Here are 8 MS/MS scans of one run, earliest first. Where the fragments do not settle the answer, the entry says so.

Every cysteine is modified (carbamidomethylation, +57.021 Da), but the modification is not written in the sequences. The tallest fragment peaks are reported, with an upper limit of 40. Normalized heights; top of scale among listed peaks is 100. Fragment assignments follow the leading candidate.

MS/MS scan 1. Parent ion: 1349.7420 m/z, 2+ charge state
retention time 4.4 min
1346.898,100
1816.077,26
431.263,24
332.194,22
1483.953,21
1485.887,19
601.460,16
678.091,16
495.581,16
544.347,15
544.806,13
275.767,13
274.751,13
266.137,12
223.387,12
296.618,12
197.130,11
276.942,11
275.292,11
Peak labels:
332.19: y4
431.26: y5 +V
544.35: y6 +I
1346.90: y13
1483.95: y14 +H
First choice: EIDSFYQAFNHPLRPLLLIVGGAK - high, 90%
Calculated monoisotopic mass: 2697.4643 Da
Backbone bonds with an ion: 5 of 23
Order taken from the database: E1-N10, P12-L18, G21-K24

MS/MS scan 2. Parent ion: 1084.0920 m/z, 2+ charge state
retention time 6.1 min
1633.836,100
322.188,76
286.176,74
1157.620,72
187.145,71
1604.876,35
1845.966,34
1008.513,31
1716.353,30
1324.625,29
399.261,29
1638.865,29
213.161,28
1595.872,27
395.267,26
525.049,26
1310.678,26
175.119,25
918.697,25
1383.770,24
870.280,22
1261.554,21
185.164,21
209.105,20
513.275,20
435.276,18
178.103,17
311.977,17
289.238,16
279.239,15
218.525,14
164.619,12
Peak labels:
175.12: y1 +R
1157.62: y10
1383.77: y12 +LI
1845.97: y16
209.11: b2 +AH
322.19: b3 +I
435.28: b4 +L
1633.84: b15-H2O
First choice: AHILEGYLIALDNIDEIVR - high, 90%
Calculated monoisotopic mass: 2166.1685 Da
Backbone bonds with an ion: 6 of 18
Order taken from the database: A1-H2, E5-Y7, A10-V18

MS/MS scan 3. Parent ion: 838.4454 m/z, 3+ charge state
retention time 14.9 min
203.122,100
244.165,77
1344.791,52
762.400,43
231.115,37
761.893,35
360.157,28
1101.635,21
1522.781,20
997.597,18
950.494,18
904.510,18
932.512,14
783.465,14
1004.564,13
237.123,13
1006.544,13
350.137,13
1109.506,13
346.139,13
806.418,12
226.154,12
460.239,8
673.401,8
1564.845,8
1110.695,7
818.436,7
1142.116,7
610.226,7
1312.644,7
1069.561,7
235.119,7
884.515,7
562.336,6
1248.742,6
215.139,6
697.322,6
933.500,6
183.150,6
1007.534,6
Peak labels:
244.17: y2 +PK
460.24: y4 +TD
783.47: y7 +PII
884.52: y8 +T
997.60: y9 +L
1110.70: y10 +L
1344.79: y12 +PH
1142.12: y20++
231.12: b2 +MV
360.16: b3 +E
226.15: y2-H2O
806.42: b14-H2O++
203.12: a2
215.14: internal LT
235.12: internal PH
350.14: internal YAD
562.34: internal PHLLT
First choice: MVEFSIYADIPHLLTPIITDPK - high, 90%
Calculated monoisotopic mass: 2512.3287 Da
Backbone bonds with an ion: 9 of 21
Order taken from the database: M1-V2, F4-I10, P11-H12, P16-I18, T19-D20, P21-K22

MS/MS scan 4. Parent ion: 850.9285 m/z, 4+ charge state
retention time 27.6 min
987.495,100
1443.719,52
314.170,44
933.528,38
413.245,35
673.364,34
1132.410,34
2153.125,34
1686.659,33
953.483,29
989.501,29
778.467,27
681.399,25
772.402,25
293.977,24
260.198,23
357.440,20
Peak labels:
260.20: y2 +LK
673.36: y5 +FEH
933.53: y7 +LF
1443.72: y11
413.25: b4
987.50: b9
First choice: KQGVLNMDTPLTTAETASVFSEM[Oxidation]LFFEHLK - low, 60%

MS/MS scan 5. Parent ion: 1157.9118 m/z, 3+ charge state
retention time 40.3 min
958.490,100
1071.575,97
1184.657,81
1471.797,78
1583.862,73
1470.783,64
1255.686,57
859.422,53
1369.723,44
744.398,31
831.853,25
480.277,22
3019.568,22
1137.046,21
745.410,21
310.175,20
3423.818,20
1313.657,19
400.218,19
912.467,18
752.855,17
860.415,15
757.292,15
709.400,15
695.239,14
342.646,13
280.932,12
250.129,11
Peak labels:
310.18: y2 +YK
480.28: y4 +GI
744.40: y6 +YT
859.42: y7 +D
958.49: y8 +V
1071.58: y9 +I
1184.66: y10 +L
1255.69: y11 +A
1369.72: y12 +N
1470.78: y13 +T
1583.86: y14 +I
831.85: b15++
400.22: internal ITNA
1471.80: y13 13C
First choice: EGM[Oxidation]SQSNNPSKEELDLIITNALIVDYTGIYK - high, 90%
Calculated monoisotopic mass: 3470.7127 Da
Backbone bonds with an ion: 12 of 30
Order taken from the database: E1-D15, Y26-T27, G28-I29, Y30-K31

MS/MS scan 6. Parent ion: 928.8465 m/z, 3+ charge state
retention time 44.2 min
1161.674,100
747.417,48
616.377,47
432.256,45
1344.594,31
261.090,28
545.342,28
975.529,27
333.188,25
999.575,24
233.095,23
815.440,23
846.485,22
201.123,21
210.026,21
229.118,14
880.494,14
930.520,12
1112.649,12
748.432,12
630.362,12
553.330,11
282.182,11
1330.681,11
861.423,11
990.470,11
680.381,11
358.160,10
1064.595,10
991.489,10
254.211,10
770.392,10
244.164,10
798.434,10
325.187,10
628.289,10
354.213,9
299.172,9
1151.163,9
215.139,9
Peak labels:
680.38: y6
880.49: y8 +SI
1161.67: y11 +PAL
299.17: b3 +AIN
201.12: y2-NH3
999.58: y19-H2O++
282.18: internal IPA
358.16: internal IDE
First choice: AINIDQNIASLIDEIPALSIAMLFAK - low, 60%

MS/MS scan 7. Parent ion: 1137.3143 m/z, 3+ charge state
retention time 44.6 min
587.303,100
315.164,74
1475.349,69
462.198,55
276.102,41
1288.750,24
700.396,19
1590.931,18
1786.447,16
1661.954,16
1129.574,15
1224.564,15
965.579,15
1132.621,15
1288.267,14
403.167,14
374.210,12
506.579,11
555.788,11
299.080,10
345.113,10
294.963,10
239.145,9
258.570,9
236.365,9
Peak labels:
587.30: y5
700.40: y6 +L
1590.93: y13
1661.95: y14 +A
1288.27: y23++
315.16: b3 +SVQ
462.20: b4 +M[Oxidation]
276.10: internal QM[Oxidation]
374.21: internal PYL
First choice: SVQM[Oxidation]PYLGLAVFSLLLALIM[Oxidation]YLLKLPDVEK - very low, 30%; alternatively SVQM[Oxidation]PYLGLAVFSLILALIM[Oxidation]YLLKLPDVEK - very low, 30%

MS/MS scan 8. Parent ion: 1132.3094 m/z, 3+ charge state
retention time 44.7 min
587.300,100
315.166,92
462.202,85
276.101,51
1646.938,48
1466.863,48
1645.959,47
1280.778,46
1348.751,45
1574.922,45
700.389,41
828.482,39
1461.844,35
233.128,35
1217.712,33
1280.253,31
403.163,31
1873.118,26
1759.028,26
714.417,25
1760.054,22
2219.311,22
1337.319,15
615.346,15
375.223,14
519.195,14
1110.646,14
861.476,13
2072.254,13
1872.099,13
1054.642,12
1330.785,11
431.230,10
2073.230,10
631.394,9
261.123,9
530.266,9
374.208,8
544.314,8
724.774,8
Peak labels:
375.22: y3 +VEK
587.30: y5 +PD
700.39: y6 +L
828.48: y7 +K
1054.64: y9 +LL
1217.71: y10 +Y
1348.75: y11 +M
1461.84: y12 +I
1574.92: y13 +L
1645.96: y14 +A
1759.03: y15 +L
2072.25: y18 +SLL
2219.31: y19 +F
1280.25: y23++
1466.86: y26++ +PYL
315.17: b3 +SVQ
462.20: b4 +M[Oxidation]
1110.65: precursor-CH4SO+++
233.13: internal PY-CO
261.12: internal PY
276.10: internal QM[Oxidation]
374.21: internal PYL
431.23: internal PYLG
544.31: internal PYLGL
615.35: internal PYLGLA
First choice: SVQM[Oxidation]PYLGLAVFSLLLALIMYLLKLPDVEK with an M+1 precursor - high, 90%
Calculated monoisotopic mass: 3392.9107 Da
Backbone bonds with an ion: 16 of 29
Order taken from the database: S1-Q3, P5-L7, G8-V11, S13-L15, P26-D27, V28-K30

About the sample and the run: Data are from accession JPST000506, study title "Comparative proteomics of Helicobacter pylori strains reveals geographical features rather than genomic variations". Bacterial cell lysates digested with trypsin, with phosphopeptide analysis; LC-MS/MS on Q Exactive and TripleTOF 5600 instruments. The sample: organism: Helicobacter pylori. Protease: trypsin.